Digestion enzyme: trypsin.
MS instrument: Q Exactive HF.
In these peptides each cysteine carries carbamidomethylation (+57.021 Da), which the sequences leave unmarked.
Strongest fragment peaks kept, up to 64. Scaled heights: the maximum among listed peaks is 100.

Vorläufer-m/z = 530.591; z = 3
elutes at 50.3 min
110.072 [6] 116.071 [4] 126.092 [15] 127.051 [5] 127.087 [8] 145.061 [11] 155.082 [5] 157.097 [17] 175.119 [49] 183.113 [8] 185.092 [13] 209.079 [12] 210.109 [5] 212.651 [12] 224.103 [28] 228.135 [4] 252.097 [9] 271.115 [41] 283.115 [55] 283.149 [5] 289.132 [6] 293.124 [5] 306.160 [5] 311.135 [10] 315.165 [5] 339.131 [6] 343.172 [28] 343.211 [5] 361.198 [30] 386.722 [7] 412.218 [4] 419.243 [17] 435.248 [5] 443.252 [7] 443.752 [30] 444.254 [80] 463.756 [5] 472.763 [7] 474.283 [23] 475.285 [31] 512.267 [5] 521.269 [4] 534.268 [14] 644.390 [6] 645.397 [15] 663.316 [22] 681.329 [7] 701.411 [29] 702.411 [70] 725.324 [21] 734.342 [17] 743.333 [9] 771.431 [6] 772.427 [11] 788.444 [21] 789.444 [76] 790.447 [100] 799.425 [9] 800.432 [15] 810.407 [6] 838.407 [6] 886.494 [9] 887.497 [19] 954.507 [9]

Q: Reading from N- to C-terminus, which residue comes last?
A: Residue: arginine (R).

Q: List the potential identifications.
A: EVERDNLAEDIMR
ID confidence: 0.99

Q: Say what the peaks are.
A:
- 175.119: y1
- 289.132: y2-NH3
- 306.160: y2
- 419.243: y3
- 534.268: y4
- 663.316: y5
- 681.329: y11 2+
- 725.324: b6-H2O
- 734.342: y6
- 743.333: b6
- 838.407: b7-H2O

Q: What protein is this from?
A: Vimentin (VIM, P08670), residues 172 to 184.

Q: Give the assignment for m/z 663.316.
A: Peak at m/z 663.316, assigned y5: the last 5 residues (EDIMR), charge 1+.